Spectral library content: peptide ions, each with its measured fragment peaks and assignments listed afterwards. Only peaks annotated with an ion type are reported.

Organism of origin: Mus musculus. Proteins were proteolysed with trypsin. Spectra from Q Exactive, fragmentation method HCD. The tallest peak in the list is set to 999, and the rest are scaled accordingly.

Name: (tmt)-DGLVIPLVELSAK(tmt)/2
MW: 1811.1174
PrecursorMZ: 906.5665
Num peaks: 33
183.1496 76 IP-CO internal
211.1443 100 IP internal
230.1704 418 tag ion
243.1339 15 EL internal
310.2130 55 VIP internal
345.1971 181 b1
374.2237 39 a2
376.2759 288 y1
402.2189 297 b2
439.2558 93 PLVE internal
447.3130 174 y2
487.3083 394 a3
497.2928 15 b3-H2O
515.3033 900 b3
534.3458 247 y3
552.3401 37 PLVEL internal
586.3762 193 a4
596.3618 14 b4-H2O
614.3713 999 b4
647.4286 166 y4
699.4615 102 a5
727.4551 401 b5
758.4615 17 y5-H2O
776.4714 62 y5
875.5384 50 y6
937.5912 18 b7
988.6216 34 y7
1036.6559 14 b8
1067.6615 30 y8-H2O
1068.6613 32 y8-H2O M+1
1085.6782 386 y8
1198.7572 48 y9
1467.9297 15 y12
ID confidence: confident